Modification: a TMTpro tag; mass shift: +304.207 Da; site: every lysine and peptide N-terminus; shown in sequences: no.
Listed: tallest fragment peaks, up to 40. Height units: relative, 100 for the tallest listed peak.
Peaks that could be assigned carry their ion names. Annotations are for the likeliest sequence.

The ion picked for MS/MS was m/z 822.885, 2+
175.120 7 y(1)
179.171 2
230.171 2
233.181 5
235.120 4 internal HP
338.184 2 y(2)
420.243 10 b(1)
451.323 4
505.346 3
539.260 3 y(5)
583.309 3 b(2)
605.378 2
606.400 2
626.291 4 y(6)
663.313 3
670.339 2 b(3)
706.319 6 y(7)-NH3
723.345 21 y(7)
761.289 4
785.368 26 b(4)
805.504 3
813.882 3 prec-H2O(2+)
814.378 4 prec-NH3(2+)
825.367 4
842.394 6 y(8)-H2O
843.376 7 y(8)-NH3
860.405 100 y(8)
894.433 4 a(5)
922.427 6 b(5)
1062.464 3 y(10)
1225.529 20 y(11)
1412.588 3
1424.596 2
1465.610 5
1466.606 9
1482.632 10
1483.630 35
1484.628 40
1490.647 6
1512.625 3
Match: DYSDHPSGGSYR (confident, 99%)
Mods: only the fixed ones; Molecular formula: C64[13C]7H102N18[15N]2O25; Calculated monoisotopic mass: 1643.7501 Da; Share of listed intensity explained: 62%; Cleavages seen: 9 of 11; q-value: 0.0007; Stretches of unproven order: G8-S10

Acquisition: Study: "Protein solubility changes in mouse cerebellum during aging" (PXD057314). The sample originates from Mus musculus. Tissue fractions separated on short gels, in-gel trypsin digestion, TMT 18-plex labelling, pooling, basic pH RP offline fractionation, then nano C18 RP LC-MS/MS (90 min) on Orbitrap Exploris 480 in data-dependent HCD mode. Sample details: run type: fraction series; material: cerebellum; fraction: 30. Peptides were produced with trypsin as the protease. Instrument and fragmentation method: Orbitrap Exploris 480, HCD.